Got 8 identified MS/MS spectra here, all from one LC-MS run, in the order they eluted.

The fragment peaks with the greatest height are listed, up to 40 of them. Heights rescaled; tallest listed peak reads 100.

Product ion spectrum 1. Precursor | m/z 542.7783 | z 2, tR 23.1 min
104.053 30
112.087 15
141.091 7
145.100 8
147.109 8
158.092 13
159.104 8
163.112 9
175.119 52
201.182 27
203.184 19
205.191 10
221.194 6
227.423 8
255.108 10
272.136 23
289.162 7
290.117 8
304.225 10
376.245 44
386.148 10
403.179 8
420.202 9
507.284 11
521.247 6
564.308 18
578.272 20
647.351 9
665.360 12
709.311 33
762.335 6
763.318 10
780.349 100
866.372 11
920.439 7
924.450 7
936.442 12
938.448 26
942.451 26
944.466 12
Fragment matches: {"y1 +R": 175.119, "y2 +N": 289.162, "y3 +M": 420.202, "y4 +T": 521.247, "y5 +G": 578.272, "y6 +M": 709.311, "b1 +[iTRAQ8plex]-A": 376.245, "b2 +M": 507.284, "b3 +G": 564.308, "b4 +T": 665.360, "y1-NH3": 158.092, "y2-NH3": 272.136, "y3-NH3": 403.179, "b4-H2O": 647.351, "internal-MGT": 290.117, "immonium M": 104.053, "immonium R-NH3": 112.087}
Hits:
#1 [iTRAQ8plex]-AMGTMNR (99%)
Molecular formula: C36[13C]7H77N14[15N]O13S2 | Precursor mass error: -4.7 ppm | Share of listed intensity explained: 47% | Protein match: Charged multivesicular body protein 2A (CHMP2A, A0A8C2PFN1) | Species: Capra hircus

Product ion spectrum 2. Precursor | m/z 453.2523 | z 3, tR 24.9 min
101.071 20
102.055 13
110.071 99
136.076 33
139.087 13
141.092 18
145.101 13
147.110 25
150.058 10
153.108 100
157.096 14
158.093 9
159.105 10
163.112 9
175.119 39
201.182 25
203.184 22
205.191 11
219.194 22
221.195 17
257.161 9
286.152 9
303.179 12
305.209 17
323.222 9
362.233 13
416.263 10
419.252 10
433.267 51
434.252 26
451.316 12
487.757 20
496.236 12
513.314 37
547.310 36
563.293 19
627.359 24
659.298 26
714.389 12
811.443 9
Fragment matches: {"y1 +R": 175.119, "y2 +Q": 303.179, "y3 +L": 416.263, "y4 +P": 513.314, "y4^2+": 257.161, "y5 +N": 627.359, "y6 +S": 714.389, "y7 +P": 811.443, "b1 +[iTRAQ8plex]-Q": 433.267, "b2 +N": 547.310, "y1-NH3": 158.093, "y2-NH3": 286.152, "immonium Q": 101.071}
Hits:
#1 [iTRAQ8plex]-QNPSNPLQR (99%)
Molecular formula: C50[13C]7H96N19[15N]O18 | Precursor mass error: -4.9 ppm | Share of listed intensity explained: 31%

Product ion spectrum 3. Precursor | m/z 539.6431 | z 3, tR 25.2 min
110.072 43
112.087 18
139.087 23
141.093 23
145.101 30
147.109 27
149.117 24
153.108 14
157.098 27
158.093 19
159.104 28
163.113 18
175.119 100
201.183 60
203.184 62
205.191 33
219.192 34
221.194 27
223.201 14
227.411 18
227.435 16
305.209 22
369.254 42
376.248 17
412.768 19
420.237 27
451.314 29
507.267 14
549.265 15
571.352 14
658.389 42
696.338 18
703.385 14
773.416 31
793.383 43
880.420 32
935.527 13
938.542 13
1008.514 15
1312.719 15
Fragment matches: {"y1 +R": 175.119, "y5": 549.265, "y6 +F": 696.338, "y7 +P": 793.383, "y8 +S": 880.420, "b1^2+ +[iTRAQ8plex]-K[iTRAQ8plex]": 369.254, "b2^2+ +S": 412.768, "y1-NH3": 158.093, "immonium R-NH3": 112.087}
Hits:
#1 [iTRAQ8plex]-K[iTRAQ8plex]SPFGSTER (98%)
Molecular formula: C57[13C]14H117N19[15N]2O21 | Precursor mass error: -4.2 ppm | Share of listed intensity explained: 28%

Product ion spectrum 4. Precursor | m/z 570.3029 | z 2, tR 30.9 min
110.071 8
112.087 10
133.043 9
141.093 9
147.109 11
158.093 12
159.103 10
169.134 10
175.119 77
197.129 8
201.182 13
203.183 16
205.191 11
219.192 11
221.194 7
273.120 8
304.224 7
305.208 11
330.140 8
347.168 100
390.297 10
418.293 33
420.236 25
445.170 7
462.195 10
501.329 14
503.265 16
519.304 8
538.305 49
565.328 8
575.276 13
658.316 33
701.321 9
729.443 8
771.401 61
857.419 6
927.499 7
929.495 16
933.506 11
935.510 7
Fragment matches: {"y1 +R": 175.119, "y3 +GD": 347.168, "y4 +D": 462.195, "y5 +L": 575.276, "b1 +[iTRAQ8plex]-L": 418.293, "b2 +M[Oxidation]": 565.328, "y1-NH3": 158.093, "y2-NH3": 273.120, "y3-NH3": 330.140, "y4-NH3": 445.170, "y6-CH4SO": 658.316, "b2-CH4SO": 501.329, "b4-CH4SO": 729.443, "a1": 390.297, "precursor-CH4SO^2+": 538.305, "immonium R-NH3": 112.087}
Hits:
#1 [iTRAQ8plex]-LM[Oxidation]LDGDR (99%)
Molecular formula: C40[13C]7H82N13[15N]O16S | Precursor mass error: -4.1 ppm | Share of listed intensity explained: 56% | Protein match: Plastin-3 (PLS3, A0A452F6N4) | Species: Capra hircus

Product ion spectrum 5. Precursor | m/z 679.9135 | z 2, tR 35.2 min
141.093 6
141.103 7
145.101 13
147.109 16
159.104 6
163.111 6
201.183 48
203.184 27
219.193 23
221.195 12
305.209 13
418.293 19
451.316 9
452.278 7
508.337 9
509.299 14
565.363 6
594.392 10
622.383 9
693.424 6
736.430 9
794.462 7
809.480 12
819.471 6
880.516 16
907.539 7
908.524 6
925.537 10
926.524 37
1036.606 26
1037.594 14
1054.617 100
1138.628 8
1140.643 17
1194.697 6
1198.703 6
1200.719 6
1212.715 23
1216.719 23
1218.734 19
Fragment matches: {"y1 +K[iTRAQ8plex]": 451.316, "y2 +G": 508.337, "y5 +QAS": 794.462, "b1 +[iTRAQ8plex]-I": 418.293, "b2 +F": 565.363, "b3 +Q": 693.424, "b6 +ASG": 908.524, "a6": 880.516, "intact tag": 305.209}
Hits:
#1 [iTRAQ8plex]-IFQASGK[iTRAQ8plex] (90%)
Molecular formula: C48[13C]14H103N15[15N]2O16 | Precursor mass error: -4.0 ppm | Share of listed intensity explained: 14%

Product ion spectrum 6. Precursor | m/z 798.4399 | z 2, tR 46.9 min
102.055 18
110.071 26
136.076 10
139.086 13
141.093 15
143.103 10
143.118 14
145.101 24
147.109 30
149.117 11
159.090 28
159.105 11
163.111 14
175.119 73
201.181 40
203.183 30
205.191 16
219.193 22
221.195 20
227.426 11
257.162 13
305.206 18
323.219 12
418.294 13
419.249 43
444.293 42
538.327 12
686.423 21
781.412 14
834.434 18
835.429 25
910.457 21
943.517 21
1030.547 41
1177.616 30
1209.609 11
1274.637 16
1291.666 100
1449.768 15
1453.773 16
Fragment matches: {"y1 +R": 175.119, "y4 +GLV": 444.293, "y6 +LE": 686.423, "y9 +GAE": 943.517, "y10 +S": 1030.547, "y11 +F": 1177.616, "b1 +[iTRAQ8plex]-N": 419.249, "b5": 781.412, "b6 +E": 910.457, "b9 +LEG": 1209.609, "y2-NH3": 257.162, "a2": 538.327, "immonium E": 102.055}
Hits:
#1 [iTRAQ8plex]-NFSGAELEGLVR (99%)
Molecular formula: C63[13C]7H114N19[15N]O22 | Precursor mass error: +1.9 ppm | Share of listed intensity explained: 38%

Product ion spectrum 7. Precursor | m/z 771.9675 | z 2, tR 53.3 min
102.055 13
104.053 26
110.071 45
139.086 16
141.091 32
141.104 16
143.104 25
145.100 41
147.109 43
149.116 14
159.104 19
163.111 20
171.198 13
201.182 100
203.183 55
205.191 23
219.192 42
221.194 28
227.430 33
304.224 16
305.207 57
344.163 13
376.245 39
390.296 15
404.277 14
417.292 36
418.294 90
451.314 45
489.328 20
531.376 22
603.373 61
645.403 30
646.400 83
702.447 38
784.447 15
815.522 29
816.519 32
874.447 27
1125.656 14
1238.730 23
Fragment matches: {"y1 +K[iTRAQ8plex]": 451.314, "y4 +GFE": 784.447, "y7 +LDL": 1125.656, "b1 +[iTRAQ8plex]-I": 418.294, "b2 +L": 531.376, "b3 +D": 646.400, "b5 +LG": 816.519, "a1": 390.296, "immonium E": 102.055}
Hits:
#1 [iTRAQ8plex]-ILDLGFEK[iTRAQ8plex] (98%)
Molecular formula: C58[13C]14H119N15[15N]2O19 | Precursor mass error: -4.8 ppm | Share of listed intensity explained: 25%

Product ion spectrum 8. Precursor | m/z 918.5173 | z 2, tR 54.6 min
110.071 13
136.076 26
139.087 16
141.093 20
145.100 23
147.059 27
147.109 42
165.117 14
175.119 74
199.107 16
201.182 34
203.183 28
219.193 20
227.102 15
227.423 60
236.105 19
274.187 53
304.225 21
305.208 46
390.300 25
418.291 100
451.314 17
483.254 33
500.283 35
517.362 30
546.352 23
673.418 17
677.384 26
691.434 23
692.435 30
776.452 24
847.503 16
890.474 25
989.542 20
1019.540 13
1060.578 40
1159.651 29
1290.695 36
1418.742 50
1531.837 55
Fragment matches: {"y1 +R": 175.119, "y2 +V": 274.187, "y4 +PE": 500.283, "y7 +NYI": 890.474, "y8 +V": 989.542, "y9 +A": 1060.578, "y10 +V": 1159.651, "y11 +M": 1290.695, "y12 +Q": 1418.742, "b1 +[iTRAQ8plex]-I": 418.291, "b2 +Q": 546.352, "b3 +M": 677.384, "b4 +V": 776.452, "b5 +A": 847.503, "y4-NH3": 483.254, "a1": 390.300, "internal-PE-CO": 199.107, "internal-PE": 227.102, "immonium Y": 136.076}
Hits:
#1 [iTRAQ8plex]-IQMVAVNYIPEVR (99%)
Molecular formula: C76[13C]7H138N21[15N]O22S | Precursor mass error: -4.4 ppm | Share of listed intensity explained: 54%

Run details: Organism: Capra hircus. Conditions of this sample: strain: Anhui white goat; material: ovary; itraq mix: prepubertal and pubertal ovaries. The proteins had been digested by trypsin. The spectra were recorded on Q Exactive HF.